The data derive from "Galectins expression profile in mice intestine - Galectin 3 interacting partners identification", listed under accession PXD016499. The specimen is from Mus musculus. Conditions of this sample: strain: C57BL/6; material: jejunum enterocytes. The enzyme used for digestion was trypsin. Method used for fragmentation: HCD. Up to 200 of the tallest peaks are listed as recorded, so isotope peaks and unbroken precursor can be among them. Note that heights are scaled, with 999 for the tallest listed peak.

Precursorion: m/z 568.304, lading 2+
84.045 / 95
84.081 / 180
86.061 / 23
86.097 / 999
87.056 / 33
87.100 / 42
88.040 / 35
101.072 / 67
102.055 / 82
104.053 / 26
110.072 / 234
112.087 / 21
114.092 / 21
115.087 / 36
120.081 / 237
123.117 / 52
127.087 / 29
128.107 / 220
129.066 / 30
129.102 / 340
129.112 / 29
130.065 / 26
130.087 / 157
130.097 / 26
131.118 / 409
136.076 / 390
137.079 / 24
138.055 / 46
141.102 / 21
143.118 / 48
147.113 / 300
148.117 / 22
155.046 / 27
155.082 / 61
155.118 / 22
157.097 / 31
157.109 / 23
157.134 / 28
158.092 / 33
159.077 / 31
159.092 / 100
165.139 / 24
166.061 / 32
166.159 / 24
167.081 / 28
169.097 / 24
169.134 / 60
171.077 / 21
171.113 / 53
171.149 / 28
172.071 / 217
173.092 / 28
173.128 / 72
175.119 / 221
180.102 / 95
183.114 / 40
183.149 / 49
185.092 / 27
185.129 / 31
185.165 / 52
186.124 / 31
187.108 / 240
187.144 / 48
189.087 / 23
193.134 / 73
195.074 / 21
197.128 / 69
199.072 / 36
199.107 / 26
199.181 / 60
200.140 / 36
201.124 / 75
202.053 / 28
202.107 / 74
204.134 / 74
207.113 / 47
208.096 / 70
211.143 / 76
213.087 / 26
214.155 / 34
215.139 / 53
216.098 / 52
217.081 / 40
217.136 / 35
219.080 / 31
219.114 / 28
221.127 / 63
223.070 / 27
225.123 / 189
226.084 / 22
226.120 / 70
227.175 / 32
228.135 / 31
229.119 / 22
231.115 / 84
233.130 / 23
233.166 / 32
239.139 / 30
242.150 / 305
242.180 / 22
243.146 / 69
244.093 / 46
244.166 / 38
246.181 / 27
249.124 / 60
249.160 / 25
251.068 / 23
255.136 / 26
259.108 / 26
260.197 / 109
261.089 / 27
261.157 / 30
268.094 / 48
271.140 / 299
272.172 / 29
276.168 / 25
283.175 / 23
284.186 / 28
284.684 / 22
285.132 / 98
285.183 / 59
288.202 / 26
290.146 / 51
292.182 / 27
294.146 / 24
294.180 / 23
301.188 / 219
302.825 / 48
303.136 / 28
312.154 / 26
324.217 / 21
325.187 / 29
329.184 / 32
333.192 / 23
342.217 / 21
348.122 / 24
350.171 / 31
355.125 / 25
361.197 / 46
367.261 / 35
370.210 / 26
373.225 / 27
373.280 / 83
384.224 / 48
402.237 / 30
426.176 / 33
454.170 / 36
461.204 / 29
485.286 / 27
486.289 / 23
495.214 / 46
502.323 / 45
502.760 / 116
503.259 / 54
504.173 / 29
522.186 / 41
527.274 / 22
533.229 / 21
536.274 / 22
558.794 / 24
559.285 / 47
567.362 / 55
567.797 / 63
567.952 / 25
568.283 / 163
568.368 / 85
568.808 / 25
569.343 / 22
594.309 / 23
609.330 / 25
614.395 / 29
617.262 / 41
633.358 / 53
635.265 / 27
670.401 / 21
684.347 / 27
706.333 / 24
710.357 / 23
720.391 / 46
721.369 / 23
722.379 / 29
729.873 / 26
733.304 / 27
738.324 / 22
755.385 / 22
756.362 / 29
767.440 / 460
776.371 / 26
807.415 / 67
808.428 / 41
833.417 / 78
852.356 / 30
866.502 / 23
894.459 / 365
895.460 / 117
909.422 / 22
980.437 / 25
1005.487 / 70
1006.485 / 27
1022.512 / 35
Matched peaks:
- y1 +K, 147.113
- y2 +L, 260.197
- y3 +L, 373.280
- y4 +E, 502.323
- y5 +M, 633.358
- y6 +S, 720.391
- y8 +SS, 894.459
- y9 +Q, 1022.512
- b2 +LQ, 242.150
- b3 +S, 329.184
- y1-H2O, 129.102
- y1-NH3, 130.087
- y9-NH3, 1005.487
- y9-H2O^2, 502.760
- b2-NH3, 225.123
- b3-NH3, 312.154
- b6-NH3, 617.262
- a2, 214.155
- a3, 301.188
- int. SME, 348.122
- int. SMEL, 461.204
- immonium E-H2O, 84.045
- immonium K-NH3, 84.081
- immonium L/I, 86.097
- immonium Q, 101.072
- immonium E, 102.055
- immonium M, 104.053
- immonium L/I isotope, 87.100
- y1 isotope, 148.117
- y9-H2O^2 isotope, 503.259
- y8 isotope, 895.460
- y9-NH3 isotope, 1006.485
Matches:
  LQSSSMELLK	99%
Modified residues: none
Matched intensity: 33%
Backbone bonds with an ion: 9 of 9
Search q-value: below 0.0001
Species: Mus musculus
Further peaks fit a co-eluting peptide: GNVVPSPLPTR (2+), giving b2 172.071, y1 175.119, b3 271.140, y2 276.168, b4 370.210, y7 767.440, y8 866.502